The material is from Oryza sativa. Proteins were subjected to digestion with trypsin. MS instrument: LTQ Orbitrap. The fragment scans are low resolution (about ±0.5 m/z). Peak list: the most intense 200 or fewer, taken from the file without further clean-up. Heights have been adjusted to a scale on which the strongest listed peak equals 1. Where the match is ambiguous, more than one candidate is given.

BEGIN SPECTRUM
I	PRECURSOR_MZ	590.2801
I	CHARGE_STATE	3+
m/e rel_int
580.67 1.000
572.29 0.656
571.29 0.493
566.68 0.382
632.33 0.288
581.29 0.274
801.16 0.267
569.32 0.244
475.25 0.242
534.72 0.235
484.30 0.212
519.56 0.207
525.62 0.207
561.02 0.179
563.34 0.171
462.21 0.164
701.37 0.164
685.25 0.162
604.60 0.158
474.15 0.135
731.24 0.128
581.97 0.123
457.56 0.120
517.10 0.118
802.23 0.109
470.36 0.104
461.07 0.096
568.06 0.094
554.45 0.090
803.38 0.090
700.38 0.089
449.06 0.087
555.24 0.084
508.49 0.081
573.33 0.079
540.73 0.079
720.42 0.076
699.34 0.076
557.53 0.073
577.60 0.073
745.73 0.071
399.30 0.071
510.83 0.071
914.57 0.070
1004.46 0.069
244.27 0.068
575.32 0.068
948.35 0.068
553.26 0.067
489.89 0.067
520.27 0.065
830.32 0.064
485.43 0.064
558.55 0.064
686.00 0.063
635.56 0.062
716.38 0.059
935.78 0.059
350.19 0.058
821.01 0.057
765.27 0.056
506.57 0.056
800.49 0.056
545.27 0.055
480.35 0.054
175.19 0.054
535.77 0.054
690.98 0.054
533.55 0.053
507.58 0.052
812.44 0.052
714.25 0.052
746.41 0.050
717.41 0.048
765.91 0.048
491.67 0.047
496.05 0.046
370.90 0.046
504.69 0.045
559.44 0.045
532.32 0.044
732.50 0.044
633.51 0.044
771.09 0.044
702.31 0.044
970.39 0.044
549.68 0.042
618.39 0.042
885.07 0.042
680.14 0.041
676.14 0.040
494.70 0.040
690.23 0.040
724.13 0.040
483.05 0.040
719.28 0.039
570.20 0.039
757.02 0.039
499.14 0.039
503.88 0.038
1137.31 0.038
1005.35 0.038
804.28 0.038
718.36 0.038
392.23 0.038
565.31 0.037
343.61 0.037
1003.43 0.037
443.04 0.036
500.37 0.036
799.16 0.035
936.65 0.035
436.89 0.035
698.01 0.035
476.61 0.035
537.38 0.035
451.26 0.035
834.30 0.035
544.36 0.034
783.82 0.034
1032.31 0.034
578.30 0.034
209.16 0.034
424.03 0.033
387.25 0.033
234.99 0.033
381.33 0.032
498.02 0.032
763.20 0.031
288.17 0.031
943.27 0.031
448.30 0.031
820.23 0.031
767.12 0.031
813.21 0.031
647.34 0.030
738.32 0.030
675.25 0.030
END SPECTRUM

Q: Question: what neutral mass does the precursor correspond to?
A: 1767.818 Da, found by subtracting 1.00728 from the m/z and multiplying the difference by 3.

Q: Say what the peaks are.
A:
566.68	y16+++
632.33	y6+
801.16	y15++
569.32	b11++
475.25	b9-H2O++
534.72	y10++
484.30	b9++
519.56	b10++
462.21	y4+
701.37	b7+
685.25	y13++
604.60	b12++
731.24	y7+
470.36	y9++
568.06	b6-H2O+
830.32	b8+
633.51	y6+ isotope
702.31	b7+ isotope
499.14	b5+

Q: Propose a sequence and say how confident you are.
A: APAC(cam)VSDEHAVAVSAER, 0.99

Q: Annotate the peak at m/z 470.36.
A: The peak at m/z 470.36 comes from y9++, that is, the last 9 residues (HAVAVSAER), charge 2+.